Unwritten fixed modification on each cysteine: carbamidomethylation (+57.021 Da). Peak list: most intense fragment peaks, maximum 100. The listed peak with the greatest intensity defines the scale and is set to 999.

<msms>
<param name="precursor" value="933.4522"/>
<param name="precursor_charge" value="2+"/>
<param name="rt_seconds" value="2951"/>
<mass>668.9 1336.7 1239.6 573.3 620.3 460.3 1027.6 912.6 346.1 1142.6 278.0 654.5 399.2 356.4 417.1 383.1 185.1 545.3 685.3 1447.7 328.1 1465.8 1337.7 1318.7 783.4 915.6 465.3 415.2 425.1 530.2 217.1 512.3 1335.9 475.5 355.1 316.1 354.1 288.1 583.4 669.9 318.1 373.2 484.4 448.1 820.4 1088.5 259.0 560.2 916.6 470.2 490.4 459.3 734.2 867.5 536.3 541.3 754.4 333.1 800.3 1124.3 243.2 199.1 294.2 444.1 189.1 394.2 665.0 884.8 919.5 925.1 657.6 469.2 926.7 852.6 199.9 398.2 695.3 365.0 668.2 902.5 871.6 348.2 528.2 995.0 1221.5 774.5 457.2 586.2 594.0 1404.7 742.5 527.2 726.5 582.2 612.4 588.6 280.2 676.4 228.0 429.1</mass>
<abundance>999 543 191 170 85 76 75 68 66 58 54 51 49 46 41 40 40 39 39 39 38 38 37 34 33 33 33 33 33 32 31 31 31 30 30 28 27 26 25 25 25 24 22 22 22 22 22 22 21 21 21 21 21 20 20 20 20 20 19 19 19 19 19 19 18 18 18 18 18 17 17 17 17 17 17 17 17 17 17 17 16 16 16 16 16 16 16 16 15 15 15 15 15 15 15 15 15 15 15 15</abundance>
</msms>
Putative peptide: LASEEPPDDEEALATIR[+10.0083]
Match confidence: 99%
Modifications: a heavy SILAC label on R17
Calculated monoisotopic mass: 1864.8930 Da
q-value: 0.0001
Protein match: Ataxin-10 (ATXN10, Q9UBB4)
Measured neutral mass: 1864.890 Da
Order taken from the database: L1-E4, T15-R17
Peak assignments: y3+ at 399.2, y4+ at 470.2, y5+ at 583.4, y6+ at 654.5, y7+ at 783.4, y8+ at 912.6, y9+ at 1027.6, y10+ at 1142.6, y11+ at 1239.6, y11++ at 620.3, y12+ at 1336.7, y12++ at 668.9, y13+ at 1465.8, b5+ at 530.2, y12-H2O+ at 1318.7, y13-H2O+ at 1447.7, b4-H2O+ at 383.1, b5-H2O+ at 512.3, a4+ at 373.2, y12+ 13C at 1337.7

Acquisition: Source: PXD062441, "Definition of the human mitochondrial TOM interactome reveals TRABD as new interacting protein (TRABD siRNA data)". The sample material stems from Homo sapiens. Experimental condition: strain: HEK293 Flp-In T-REx; material: whole cell lysate; medium: SILAC DMEM high glucose with 10% dialyzed FBS; time: 72 h after siRNA transfection; silac mix: TRABD siRNA versus non-targeting siRNA. Proteins were subjected to digestion with trypsin. Fragmentation was carried out by HCD, with Orbitrap Ascend as the instrument. The fragment scans are low resolution (about ±0.5 m/z).